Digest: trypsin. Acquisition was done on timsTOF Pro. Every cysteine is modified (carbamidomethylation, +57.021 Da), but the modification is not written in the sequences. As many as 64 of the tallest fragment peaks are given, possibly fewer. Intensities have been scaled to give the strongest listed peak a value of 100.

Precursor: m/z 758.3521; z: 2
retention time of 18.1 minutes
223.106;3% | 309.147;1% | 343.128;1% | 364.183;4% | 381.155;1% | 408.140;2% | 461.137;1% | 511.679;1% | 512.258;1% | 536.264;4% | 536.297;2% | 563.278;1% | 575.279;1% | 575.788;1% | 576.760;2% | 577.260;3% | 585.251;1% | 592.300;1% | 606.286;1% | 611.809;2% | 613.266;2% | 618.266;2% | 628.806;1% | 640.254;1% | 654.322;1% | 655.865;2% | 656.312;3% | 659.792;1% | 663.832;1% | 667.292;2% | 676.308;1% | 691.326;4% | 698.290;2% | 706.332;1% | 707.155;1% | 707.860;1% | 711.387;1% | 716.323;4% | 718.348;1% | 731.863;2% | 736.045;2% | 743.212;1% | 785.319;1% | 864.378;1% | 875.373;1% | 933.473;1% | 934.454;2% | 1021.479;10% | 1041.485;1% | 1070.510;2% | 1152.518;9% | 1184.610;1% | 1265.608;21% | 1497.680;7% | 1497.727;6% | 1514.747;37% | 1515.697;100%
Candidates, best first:
* SYLMSDKTDQEAK (confidence 99%)
Monoisotopic mass: 1514.6923 Da | Precursor mass error: -1.7 ppm | Matched intensity: 59% | Bonds covered: 6 of 12 | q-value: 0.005 | Order not shown by the fragments: S1-Y2, D6-K7, T8-Q10, E11-K13
Peak identities:
223.106;3% a2 | 309.147;1% ? | 343.128;1% ? | 364.183;4% b3 | 381.155;1% ? | 408.140;2% ? | 461.137;1% ? | 511.679;1% ? | 512.258;1% ? | 536.264;4% ? | 536.297;2% ? | 563.278;1% ? | 575.279;1% ? | 575.788;1% ? | 576.760;2% y10²⁺ | 577.260;3% y10²⁺ isotope | 585.251;1% b10²⁺ | 592.300;1% ? | 606.286;1% ? | 611.809;2% ? | 613.266;2% ? | 618.266;2% ? | 628.806;1% ? | 640.254;1% ? | 654.322;1% ? | 655.865;2% ? | 656.312;3% ? | 659.792;1% ? | 663.832;1% ? | 667.292;2% ? | 676.308;1% b12-H2O²⁺ | 691.326;4% y6 | 698.290;2% ? | 706.332;1% y12-NH3²⁺ | 707.155;1% ? | 707.860;1% ? | 711.387;1% ? | 716.323;4% ? | 718.348;1% ? | 731.863;2% ? | 736.045;2% ? | 743.212;1% ? | 785.319;1% ? | 864.378;1% ? | 875.373;1% ? | 933.473;1% ? | 934.454;2% y8 | 1021.479;10% y9 | 1041.485;1% ? | 1070.510;2% ? | 1152.518;9% y10 | 1184.610;1% ? | 1265.608;21% y11 | 1497.680;7% ? | 1497.727;6% ? | 1514.747;37% ? | 1515.697;100% prec